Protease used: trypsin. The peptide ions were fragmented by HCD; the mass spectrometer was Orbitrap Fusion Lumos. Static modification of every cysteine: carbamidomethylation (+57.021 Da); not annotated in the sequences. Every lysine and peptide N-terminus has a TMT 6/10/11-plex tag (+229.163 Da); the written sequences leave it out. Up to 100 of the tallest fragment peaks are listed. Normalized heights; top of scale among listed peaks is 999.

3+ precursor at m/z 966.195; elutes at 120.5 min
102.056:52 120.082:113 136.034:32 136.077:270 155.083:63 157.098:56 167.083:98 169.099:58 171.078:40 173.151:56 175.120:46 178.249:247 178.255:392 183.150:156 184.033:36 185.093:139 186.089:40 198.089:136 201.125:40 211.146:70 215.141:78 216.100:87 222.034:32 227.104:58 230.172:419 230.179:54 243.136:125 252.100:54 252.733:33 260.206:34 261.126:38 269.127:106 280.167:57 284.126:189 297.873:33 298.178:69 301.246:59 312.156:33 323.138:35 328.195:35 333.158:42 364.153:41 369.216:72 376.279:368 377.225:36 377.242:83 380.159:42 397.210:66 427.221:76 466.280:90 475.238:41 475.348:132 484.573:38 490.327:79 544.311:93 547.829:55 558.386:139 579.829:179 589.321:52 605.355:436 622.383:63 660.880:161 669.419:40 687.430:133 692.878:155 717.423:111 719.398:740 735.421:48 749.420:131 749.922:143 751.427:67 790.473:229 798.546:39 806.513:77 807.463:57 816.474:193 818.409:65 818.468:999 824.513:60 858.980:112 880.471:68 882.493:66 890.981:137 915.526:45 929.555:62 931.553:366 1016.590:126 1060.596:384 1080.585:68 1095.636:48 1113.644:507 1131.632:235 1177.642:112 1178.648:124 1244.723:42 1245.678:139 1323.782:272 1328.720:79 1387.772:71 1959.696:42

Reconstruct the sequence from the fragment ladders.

The precursor ion at m/z 966.195 carries charge 3+, so its neutral mass is 2895.563 Da.

y ladder (C-terminus first), start = water + proton (19.018):
y1 376.279: +357.261 = K(+229.16)
y2 475.348: +99.069 = V
y3 622.383: +147.035 = M(+15.99)
y4 751.427: +129.044 = E
y5 880.471: +129.044 = E
y7 1080.585: +200.114 = a mass that would fit L/I + S, or T + V
y8 1177.642: +97.057 = P
y10 1387.772: +210.130 = a mass that would fit L/I + P
The last y ion falls 1508.80 short of MH+, which corresponds to a stretch of undetermined residues

b ladder, read from the N-terminal end, beginning with a proton (1.007):
b1 377.242: +376.235 = F with the terminal +229.16
b2 490.327: +113.085 = L/I
b3 605.355: +115.028 = D
b4 719.398: +114.043 = N
b5 818.468: +99.070 = V
b6 931.553: +113.085 = L/I
b7 1060.596: +129.043 = E
b8 1131.632: +71.036 = A
b9 1245.678: +114.046 = N

Between the cleavages of b 1245.678 and y 1387.772, by the precursor mass: 264.13 = a mass that would fit T + Y

These steps get as far as FLDNVLEAN(264.13 Da)(210.130 Da)P(200.114 Da)EEM(ox)VK, leaving the gaps open. Each L may be isoleucine.

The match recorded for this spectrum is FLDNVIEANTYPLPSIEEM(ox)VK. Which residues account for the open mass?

TY weighs 264.111, for the gap of 264.13.
PL weighs 210.137, for the gap of 210.130.
SI weighs 200.116, for the gap of 200.114.
Its calculated mass is 2895.535 Da, and the precursor gives 2895.563.

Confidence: near certain
Fragment matches:
- immonium E, 102.056
- immonium F, 120.082
- immonium Y, 136.077
- whole tag, 230.172
- internal LPS-18, 280.167
- internal LPS, 298.178
- y1, 376.279
- b1, 377.242
- internal PSIE, 427.221
- y2, 475.348
- b2, 490.327
- y3-64, 558.386
- y8^2, 589.321
- b3, 605.355
- y3, 622.383
- y4-64, 687.430
- b4, 719.398
- y4, 751.427
- a5, 790.473
- y5-64, 816.474
- b5, 818.468
- y5, 880.471
- y6-64, 929.555
- b6, 931.553
- y7-64, 1016.590
- b7, 1060.596
- y7, 1080.585
- y8-64, 1113.644
- b8, 1131.632
- y8, 1177.642
- y8 iso1, 1178.648
- b9, 1245.678
- y10-64, 1323.782
- b10-18, 1328.720
- y10, 1387.772